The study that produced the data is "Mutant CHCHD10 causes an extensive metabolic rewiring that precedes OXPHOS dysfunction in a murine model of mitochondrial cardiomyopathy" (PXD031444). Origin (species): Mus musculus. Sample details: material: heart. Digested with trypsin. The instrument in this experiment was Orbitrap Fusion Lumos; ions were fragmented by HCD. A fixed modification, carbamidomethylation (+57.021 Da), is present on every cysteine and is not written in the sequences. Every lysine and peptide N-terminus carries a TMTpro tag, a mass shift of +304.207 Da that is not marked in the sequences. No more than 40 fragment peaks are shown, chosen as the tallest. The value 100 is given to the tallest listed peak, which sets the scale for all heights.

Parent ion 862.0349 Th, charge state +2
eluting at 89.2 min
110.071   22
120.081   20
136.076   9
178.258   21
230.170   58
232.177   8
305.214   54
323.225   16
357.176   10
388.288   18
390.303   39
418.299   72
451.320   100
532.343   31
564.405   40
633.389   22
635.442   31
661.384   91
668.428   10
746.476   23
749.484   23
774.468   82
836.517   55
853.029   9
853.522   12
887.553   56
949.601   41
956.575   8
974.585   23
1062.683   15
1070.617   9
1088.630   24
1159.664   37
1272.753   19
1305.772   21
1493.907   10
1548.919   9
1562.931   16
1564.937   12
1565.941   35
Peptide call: INEILSNALK (99%)
Modifications: only the fixed ones
Chemical formula: C65[13C]14H137N15[15N]4O22
Monoisotopic mass: 1722.0537 Da
Intensity explained: 78%
Backbone bonds with an ion: 9 of 9
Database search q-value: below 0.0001
Protein match: Heterogeneous nuclear ribonucleoprotein M (Hnrnpm, Q9D0E1)
Observed mass: 1722.055 Da
Stretches of unproven order: none
Peak assignments: 305.214: tag ion, 357.176: int. NEI, 390.303: a1, 418.299: b1, 451.320: y1, 532.343: b2, 564.405: y2, 633.389: a3, 635.442: y3, 661.384: b3, 746.476: a4, 749.484: y4, 774.468: b4, 836.517: y5, 853.029: p-H2O(2+), 853.522: p-NH3(2+), 887.553: b5, 949.601: y6, 956.575: b6-H2O, 974.585: b6, 1062.683: y7, 1070.617: b7-H2O, 1088.630: b7, 1159.664: b8, 1272.753: b9, 1305.772: y9